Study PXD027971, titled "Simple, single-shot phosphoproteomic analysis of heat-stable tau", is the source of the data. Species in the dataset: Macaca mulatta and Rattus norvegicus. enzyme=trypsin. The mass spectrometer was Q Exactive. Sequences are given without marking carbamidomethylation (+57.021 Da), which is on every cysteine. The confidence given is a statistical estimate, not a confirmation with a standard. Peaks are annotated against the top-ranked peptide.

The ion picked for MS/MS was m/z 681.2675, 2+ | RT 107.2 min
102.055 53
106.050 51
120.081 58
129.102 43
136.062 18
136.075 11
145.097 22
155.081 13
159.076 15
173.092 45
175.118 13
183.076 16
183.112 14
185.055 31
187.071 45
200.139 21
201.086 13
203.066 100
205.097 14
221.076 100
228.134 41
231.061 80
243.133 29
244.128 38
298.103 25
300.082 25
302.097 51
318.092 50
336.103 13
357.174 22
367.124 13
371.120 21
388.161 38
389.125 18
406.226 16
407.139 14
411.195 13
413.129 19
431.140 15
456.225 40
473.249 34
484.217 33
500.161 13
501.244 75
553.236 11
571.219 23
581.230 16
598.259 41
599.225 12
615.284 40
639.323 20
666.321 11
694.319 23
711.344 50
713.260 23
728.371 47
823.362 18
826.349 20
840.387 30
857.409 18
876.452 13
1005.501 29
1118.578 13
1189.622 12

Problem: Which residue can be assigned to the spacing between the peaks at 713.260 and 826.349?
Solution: The residue mass of leucine or isoleucine (L/I) is 113.084, which matches the gap of 113.089.

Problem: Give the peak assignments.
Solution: {"imm E": 102.06, "y1": 106.05, "imm F": 120.08, "y2-H2O": 203.07, "b2": 205.10, "y2": 221.08, "internal ADD": 302.10, "y3-H2O": 318.09, "y3": 336.10, "internal NLE": 357.17, "b4-H3PO4": 388.16, "y4-H2O": 389.13, "y4": 407.14, "internal EADD": 431.14, "b5-H3PO4": 501.24, "b5": 599.23, "b6-H3PO4": 615.28, "b6": 713.26, "b7-H3PO4": 728.37, "b7": 826.35, "b8-H3PO4": 857.41}

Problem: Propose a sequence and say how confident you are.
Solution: FGS[+79.9663]NINLEADDS, firm

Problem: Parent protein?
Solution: Prefoldin subunit 4 (Pfdn4, M0R5N4, Rattus norvegicus), residues 163 to 174 (not unique: other genes encoding it, 1).

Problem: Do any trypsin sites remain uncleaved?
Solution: None present.

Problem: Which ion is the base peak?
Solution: At m/z 221.076: y2, corresponding to the last 2 residues (DS), charge 1+.

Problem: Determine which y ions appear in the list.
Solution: y1, y2, y3 and y4.